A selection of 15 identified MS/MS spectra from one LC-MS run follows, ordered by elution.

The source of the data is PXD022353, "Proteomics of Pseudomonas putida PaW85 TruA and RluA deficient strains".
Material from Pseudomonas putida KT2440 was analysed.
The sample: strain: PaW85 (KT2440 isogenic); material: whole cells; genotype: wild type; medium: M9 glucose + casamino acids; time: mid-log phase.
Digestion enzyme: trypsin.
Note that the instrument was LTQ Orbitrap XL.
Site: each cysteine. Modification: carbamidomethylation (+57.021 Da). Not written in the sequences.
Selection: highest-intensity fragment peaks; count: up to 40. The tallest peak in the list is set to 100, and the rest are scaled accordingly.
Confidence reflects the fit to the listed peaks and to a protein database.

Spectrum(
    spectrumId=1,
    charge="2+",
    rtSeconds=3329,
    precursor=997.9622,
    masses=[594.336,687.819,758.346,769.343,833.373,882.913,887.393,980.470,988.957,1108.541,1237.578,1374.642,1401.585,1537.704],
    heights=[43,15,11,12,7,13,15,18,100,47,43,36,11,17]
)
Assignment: ETVQYHEGAEAADKGAYR (90%)
Molecular formula: C85H127N25O31; Mass error: -1.6 ppm; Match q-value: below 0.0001; From protein: Glutamine--fructose-6-phosphate aminotransferase [isomerizing] (glmS, Q88BX8); Taxon: Pseudomonas putida; Observed mass: 1993.910 Da
Fragment annotation:
- y5+, 594.336
- y13++, 687.819
- b6+, 758.346
- y14++, 769.343
- y15++, 833.373
- y16++, 882.913
- b7+, 887.393
- y9+, 980.470
- precursor-H2O++, 988.957
- y11+, 1108.541
- y12+, 1237.578
- y13+, 1374.642
- b13+, 1401.585
- y14+, 1537.704

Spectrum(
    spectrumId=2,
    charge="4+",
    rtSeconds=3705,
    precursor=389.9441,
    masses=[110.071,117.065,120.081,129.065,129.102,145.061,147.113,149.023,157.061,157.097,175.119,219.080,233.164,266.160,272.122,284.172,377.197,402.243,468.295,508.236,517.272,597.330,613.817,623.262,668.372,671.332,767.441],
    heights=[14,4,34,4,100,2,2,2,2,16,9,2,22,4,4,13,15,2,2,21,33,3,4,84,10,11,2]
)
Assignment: AGSDDTDKVAEAIHK (99%)
Molecular formula: C64H105N19O26; Mass error: -0.3 ppm; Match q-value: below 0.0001; From protein: Branched-chain amino acids ABC transporter-periplasmic leucine binding subunit (livK, Q88NR4); Taxon: Pseudomonas putida; Observed mass: 1555.747 Da
Fragment annotation:
- Imm-H, 110.071
- b2+, 129.065
- y1-H2O+, 129.102
- y1+, 147.113
- y2-H2O+, 266.160
- y2+, 284.172
- y4+, 468.295
- y5+, 597.330
- y11++, 613.817
- y6+, 668.372
- y12++, 671.332
- y7+, 767.441
Probable co-eluting peptide: GVDMAMR/2 at m/z 390.18, with b2+ 157.097, y1+ 175.119, b3+ 272.122, y3+ 377.197, y4+ 508.236, y5+ 623.262

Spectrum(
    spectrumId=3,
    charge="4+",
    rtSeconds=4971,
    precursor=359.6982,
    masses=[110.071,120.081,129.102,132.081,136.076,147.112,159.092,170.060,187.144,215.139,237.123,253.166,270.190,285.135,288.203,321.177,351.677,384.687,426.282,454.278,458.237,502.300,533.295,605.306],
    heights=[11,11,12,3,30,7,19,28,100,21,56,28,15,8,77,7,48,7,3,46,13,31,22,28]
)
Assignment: IRPSITYFHSSK (99%)
Molecular formula: C66H102N18O18; Mass error: +1.2 ppm; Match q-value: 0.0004; From protein: Spermidine/putrescine ABC transporter-periplasmic subunit (spuD, Q88CJ9); Taxon: Pseudomonas putida; Observed mass: 1434.764 Da
Fragment annotation:
- Imm-H, 110.071
- Imm-F, 120.081
- y1-H2O+, 129.102
- Imm-Y, 136.076
- y1+, 147.112
- b2-NH3+, 253.166
- b2+, 270.190
- y3+, 321.177
- y6++, 384.687
- a4+, 426.282
- b4+, 454.278
- y4+, 458.237
- y5+, 605.306

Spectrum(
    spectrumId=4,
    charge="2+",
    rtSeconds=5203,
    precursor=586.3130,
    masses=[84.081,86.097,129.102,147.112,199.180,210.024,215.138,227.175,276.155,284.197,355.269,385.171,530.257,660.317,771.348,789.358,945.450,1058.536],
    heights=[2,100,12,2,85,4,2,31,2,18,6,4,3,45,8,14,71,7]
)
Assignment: ILGVEPTADEK (99%)
Molecular formula: C51H86N12O19; Mass error: -1.5 ppm; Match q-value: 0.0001; From protein: Curved DNA-binding protein (cbpA, Q88DH7); Taxon: Pseudomonas putida; Observed mass: 1170.611 Da
Fragment annotation:
- Imm-K-NH3, 84.081
- Imm-L/I, 86.097
- y1-H2O+, 129.102
- y1+, 147.112
- a2+, 199.180
- b2+, 227.175
- y2+, 276.155
- b3+, 284.197
- int(PTAD), 385.171
- y6+, 660.317
- y7-H2O+, 771.348
- y7+, 789.358
- y9+, 945.450
- y10+, 1058.536

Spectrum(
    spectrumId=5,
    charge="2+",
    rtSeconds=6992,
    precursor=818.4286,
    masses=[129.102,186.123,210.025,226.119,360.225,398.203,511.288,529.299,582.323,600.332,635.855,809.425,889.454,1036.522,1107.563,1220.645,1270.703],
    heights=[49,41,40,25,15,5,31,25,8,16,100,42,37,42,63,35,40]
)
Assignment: ETGKLAFAGGCALNVK (90%)
Molecular formula: C71H118N20O22S; Mass error: -1.5 ppm; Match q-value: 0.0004; From protein: Carbamoyltransferase (PP_4944, Q88D83); Taxon: Pseudomonas putida; Observed mass: 1634.843 Da
Fragment annotation:
- y1-H2O+, 129.102
- int(GK), 186.123
- y3+, 360.225
- b4-H2O+, 398.203
- b5-H2O+, 511.288
- b5+, 529.299
- b6-H2O+, 582.323
- b6+, 600.332
- precursor-H2O++, 809.425
- y9+, 889.454
- y10+, 1036.522
- y11+, 1107.563
- y12+, 1220.645

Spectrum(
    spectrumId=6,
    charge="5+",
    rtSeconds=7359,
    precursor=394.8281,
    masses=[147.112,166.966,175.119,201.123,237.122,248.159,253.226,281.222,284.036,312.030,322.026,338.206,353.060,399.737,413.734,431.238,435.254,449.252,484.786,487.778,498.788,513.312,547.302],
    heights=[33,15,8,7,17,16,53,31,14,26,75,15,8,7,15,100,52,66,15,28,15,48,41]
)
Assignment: MRKPELAAVIADKADLTK (90%)
Molecular formula: C86H152N24O26S; Mass error: +0.5 ppm; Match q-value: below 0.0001; From protein: DNA-binding protein HU-alpha (hupA, Q88C70); Taxon: Pseudomonas putida; Observed mass: 1969.104 Da
Fragment annotation:
- y1+, 147.112
- y2+, 248.159
- y6++, 338.206
- b7++, 413.734
- y8++, 431.238
- b8++, 449.252
- y9++, 487.778
- b9++, 498.788
- y5+, 547.302

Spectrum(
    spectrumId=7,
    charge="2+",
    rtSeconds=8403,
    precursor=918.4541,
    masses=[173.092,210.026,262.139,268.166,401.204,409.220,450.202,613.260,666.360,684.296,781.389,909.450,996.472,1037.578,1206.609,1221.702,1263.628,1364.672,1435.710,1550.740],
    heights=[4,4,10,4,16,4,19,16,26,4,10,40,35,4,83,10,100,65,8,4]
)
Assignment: ATLDATGPLSQDGSLAYR (90%)
Molecular formula: C78H126N22O29; Mass error: -6.8 ppm; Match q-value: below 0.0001; From protein: Metal-pseudopaline receptor CntO (PP_3155, Q88I46); Taxon: Pseudomonas putida; Observed mass: 1834.894 Da
Fragment annotation:
- b2+, 173.092
- b3-H2O+, 268.166
- b4+, 401.204
- y3+, 409.220
- y6+, 666.360
- y7+, 781.389
- y8+, 909.450
- y9+, 996.472
- y11+, 1206.609
- y12+, 1263.628
- y13+, 1364.672
- y14+, 1435.710
- y15+, 1550.740

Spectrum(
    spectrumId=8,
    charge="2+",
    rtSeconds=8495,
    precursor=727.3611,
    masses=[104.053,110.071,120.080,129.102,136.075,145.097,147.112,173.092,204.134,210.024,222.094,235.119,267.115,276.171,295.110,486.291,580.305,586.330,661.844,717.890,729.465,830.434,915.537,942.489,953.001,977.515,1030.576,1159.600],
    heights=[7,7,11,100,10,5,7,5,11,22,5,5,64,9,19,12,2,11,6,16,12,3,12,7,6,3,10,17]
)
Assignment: MYEDWGLNKLGK (99%)
Molecular formula: C66H100N16O19S; Mass error: +0.4 ppm; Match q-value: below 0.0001; From protein: Bacterioferritin (bfr-II, Q88NX1); Taxon: Pseudomonas putida; Observed mass: 1452.708 Da
Fragment annotation:
- Imm-M, 104.053
- y1-H2O+, 129.102
- Imm-Y, 136.075
- y1+, 147.112
- y2+, 204.134
- a2+, 267.115
- b2+, 295.110
- y10++, 580.305
- y11++, 661.844
- y7+, 729.465
- y8+, 915.537
- y9+, 1030.576
- y10+, 1159.600

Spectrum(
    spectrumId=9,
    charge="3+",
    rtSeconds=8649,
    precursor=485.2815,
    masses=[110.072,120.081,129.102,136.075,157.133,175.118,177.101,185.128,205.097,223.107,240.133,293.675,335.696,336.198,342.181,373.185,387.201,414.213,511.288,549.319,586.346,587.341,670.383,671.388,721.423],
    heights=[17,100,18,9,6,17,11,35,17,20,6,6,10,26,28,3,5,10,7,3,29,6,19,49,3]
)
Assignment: KLDPGPLFPWKR (90%)
Molecular formula: C71H108N18O15; Mass error: -1.0 ppm; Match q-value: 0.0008; From protein: N-acetylmuramoyl-L-alanine amidase (amiD, Q88RJ9); Taxon: Pseudomonas putida; Observed mass: 1452.823 Da
Fragment annotation:
- Imm-F, 120.081
- y1+, 175.118
- y4++, 293.675
- b5+, 511.288
- y9++, 549.319
- y4+, 586.346
- b7+, 721.423

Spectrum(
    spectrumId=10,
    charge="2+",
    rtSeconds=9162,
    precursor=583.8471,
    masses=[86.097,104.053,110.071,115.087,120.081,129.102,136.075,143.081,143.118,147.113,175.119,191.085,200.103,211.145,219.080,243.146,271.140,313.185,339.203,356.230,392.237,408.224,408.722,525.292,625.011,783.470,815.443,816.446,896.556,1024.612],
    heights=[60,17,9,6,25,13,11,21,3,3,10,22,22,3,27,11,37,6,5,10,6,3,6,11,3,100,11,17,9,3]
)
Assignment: AAGALPLVLGER (90%)
Molecular formula: C52H91N15O15; Mass error: -1.9 ppm; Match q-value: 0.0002; From protein: Thiamine-monophosphate kinase (thiL, Q88QH4); Taxon: Pseudomonas putida; Observed mass: 1165.680 Da
Fragment annotation:
- Imm-L/I, 86.097
- a2+, 115.087
- b2+, 143.081
- y1+, 175.119
- b3+, 200.103
- int(LP), 211.145
- a4+, 243.146
- b4+, 271.140
- int(AGAL), 313.185
- int(GALP), 339.203
- y7++, 392.237
- y7+, 783.470
- y8+, 896.556
- y10+, 1024.612

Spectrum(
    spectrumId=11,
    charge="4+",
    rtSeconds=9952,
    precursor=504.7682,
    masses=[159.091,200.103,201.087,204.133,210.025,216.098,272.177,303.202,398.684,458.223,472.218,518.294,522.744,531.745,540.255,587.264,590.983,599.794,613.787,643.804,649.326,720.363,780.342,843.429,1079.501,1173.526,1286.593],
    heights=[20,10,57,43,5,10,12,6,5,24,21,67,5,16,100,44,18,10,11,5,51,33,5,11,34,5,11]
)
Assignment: MGHRQWFTEIKITGIQA (90%)
Molecular formula: C91H142N26O24S; Mass error: +1.3 ppm; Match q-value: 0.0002; From protein: Large ribosomal subunit protein bL21 (rplU, Q88Q10); Taxon: Pseudomonas putida; Observed mass: 2015.044 Da
Fragment annotation:
- Imm-W, 159.091
- y2-H2O+, 200.103
- y2-NH3+, 201.087
- b6++, 398.684
- b7++, 472.218
- b8++, 522.744
- b9++, 587.264
- b10++, 643.804
- b14++, 843.429
- b9+, 1173.526
- b10+, 1286.593
Probable co-eluting peptide: WIHHFGVSDFAAMTNVGK/4 at m/z 505.00, with y2+ 204.133, y3+ 303.202, y5+ 518.294, y6+ 649.326, y7+ 720.363, b9+ 1079.501

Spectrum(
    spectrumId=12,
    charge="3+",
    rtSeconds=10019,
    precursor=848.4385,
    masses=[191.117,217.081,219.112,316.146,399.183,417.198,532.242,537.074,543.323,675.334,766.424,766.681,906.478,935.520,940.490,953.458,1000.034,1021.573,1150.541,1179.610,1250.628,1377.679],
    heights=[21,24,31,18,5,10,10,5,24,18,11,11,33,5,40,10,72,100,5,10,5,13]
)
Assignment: TDVTQPLIQAVNLDEPEHPALSR (90%)
Molecular formula: C110H179N31O38; Mass error: -3.6 ppm; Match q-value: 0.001; From protein: PasA protein (PP_2140, Q88KZ8); Taxon: Pseudomonas putida; Observed mass: 2542.294 Da
Fragment annotation:
- b2+, 217.081
- b3+, 316.146
- b4-H2O+, 399.183
- b4+, 417.198
- y5+, 543.323
- y8+, 906.478
- y18++, 1000.034
- y10+, 1150.541
- y12+, 1377.679

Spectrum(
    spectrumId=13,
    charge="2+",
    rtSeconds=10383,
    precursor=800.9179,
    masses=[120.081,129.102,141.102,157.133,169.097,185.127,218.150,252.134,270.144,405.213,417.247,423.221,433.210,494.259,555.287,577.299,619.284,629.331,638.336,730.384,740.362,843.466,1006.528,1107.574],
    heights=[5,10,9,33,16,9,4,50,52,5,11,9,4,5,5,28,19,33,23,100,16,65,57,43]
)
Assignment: (pyro)-QLTPATYIGNAAAQAK (99%)
Molecular formula: C71H113N19O23; Mass error: -2.8 ppm; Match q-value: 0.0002; From protein: Adenylosuccinate lyase (purB, Q88FR7); Taxon: Pseudomonas putida; Observed mass: 1599.821 Da
Fragment annotation:
- y1-H2O+, 129.102
- int(PA-CO), 141.102
- int(PA), 169.097
- y2+, 218.150
- int(TPA-H2O), 252.134
- int(TPA), 270.144
- b4-H2O+, 405.213
- y4+, 417.247
- b4+, 423.221
- int(PATY), 433.210
- b5+, 494.259
- b6-H2O+, 577.299
- y13-H2O++, 629.331
- y13++, 638.336
- y8+, 730.384
- b7-H2O+, 740.362
- y9+, 843.466
- y10+, 1006.528
- y11+, 1107.574

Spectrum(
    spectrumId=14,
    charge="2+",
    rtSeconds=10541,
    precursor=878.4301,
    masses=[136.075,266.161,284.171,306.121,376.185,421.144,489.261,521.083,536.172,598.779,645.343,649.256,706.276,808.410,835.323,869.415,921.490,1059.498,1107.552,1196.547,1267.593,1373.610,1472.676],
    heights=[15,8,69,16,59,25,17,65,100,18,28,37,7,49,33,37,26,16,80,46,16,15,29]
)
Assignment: LFDLAHEDIMGMVHK (90%)
Molecular formula: C78H122N20O22S2; Mass error: -1.6 ppm; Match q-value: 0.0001; From protein: Phenylalanine-4-hydroxylase (phhA, Q88EH3); Taxon: Pseudomonas putida; Observed mass: 1754.846 Da
Fragment annotation:
- y2-H2O+, 266.161
- y2+, 284.171
- b3+, 376.185
- b4+, 489.261
- y10++, 598.779
- b7-H2O+, 808.410
- precursor-H2O++, 869.415
- y9+, 1059.498
- y10+, 1196.547
- y11+, 1267.593
- b12+, 1373.610
- b13+, 1472.676

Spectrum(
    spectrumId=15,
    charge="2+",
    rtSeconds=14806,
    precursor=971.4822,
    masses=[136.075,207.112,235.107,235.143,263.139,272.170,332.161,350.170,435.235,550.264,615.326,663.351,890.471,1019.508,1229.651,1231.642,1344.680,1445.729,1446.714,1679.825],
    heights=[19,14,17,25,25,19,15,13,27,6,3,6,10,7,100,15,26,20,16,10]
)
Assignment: VYSFTDPIENLLDYPR (99%)
Molecular formula: C90H132N20O28; Mass error: -1.1 ppm; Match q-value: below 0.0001; From protein: Ribosome maturation factor RimM (rimM, Q88MV5); Taxon: Pseudomonas putida; Observed mass: 1940.950 Da
Fragment annotation:
- Imm-Y, 136.075
- int(SF-CO), 207.112
- int(SF), 235.107
- a2+, 235.143
- b2+, 263.139
- y2+, 272.170
- b3-H2O+, 332.161
- b3+, 350.170
- y3+, 435.235
- y4+, 550.264
- y10++, 615.326
- y5+, 663.351
- y7+, 890.471
- y8+, 1019.508
- y10+, 1229.651
- y11+, 1344.680
- y12+, 1445.729
- y14+, 1679.825